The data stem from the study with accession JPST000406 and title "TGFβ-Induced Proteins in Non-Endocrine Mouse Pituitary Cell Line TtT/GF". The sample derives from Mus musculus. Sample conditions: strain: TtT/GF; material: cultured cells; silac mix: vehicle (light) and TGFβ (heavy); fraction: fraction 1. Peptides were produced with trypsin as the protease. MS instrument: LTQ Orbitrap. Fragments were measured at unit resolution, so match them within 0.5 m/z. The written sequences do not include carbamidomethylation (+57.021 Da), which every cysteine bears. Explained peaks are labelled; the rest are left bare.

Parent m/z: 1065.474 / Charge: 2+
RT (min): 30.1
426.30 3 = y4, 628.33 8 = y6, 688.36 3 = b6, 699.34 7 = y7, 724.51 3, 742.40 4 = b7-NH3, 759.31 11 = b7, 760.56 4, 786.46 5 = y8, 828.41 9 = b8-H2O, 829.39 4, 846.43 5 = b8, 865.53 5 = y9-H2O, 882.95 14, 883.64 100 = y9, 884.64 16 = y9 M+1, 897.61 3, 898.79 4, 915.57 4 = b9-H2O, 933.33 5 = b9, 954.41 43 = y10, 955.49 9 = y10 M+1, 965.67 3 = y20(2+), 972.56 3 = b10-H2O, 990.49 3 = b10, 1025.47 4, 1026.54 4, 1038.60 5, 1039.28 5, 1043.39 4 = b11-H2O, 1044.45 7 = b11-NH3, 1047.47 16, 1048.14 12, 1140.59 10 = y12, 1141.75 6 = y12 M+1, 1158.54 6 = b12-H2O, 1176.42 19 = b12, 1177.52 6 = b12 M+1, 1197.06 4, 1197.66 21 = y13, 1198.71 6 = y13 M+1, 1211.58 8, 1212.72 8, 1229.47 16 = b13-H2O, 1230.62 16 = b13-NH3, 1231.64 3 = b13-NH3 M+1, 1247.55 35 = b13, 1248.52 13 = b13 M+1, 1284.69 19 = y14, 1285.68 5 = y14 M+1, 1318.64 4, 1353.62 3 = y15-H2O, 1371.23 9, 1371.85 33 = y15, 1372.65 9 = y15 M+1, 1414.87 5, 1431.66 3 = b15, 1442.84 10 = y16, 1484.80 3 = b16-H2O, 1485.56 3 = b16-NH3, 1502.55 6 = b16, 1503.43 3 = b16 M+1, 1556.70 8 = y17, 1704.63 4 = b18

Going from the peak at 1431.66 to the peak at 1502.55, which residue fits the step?
The gap comes to 70.89. The residue that fits is alanine (A), residue mass 71.04.

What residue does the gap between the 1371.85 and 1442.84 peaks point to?
A difference of 70.99 is observed; it matches alanine (A), residue mass 71.04.

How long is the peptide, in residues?
22 residues.

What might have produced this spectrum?
VTDEENASSGADAPSASDTTAK(+6)
Estimated confidence: high, 99%
Other possibilities: none

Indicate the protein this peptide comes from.
E3 SUMO-protein ligase RanBP2 (Ranbp2, Q9ERU9), residues 2028 to 2049.

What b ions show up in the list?
b6, b7, b8, b9, b10, b12, b13, b15, b16 and b18.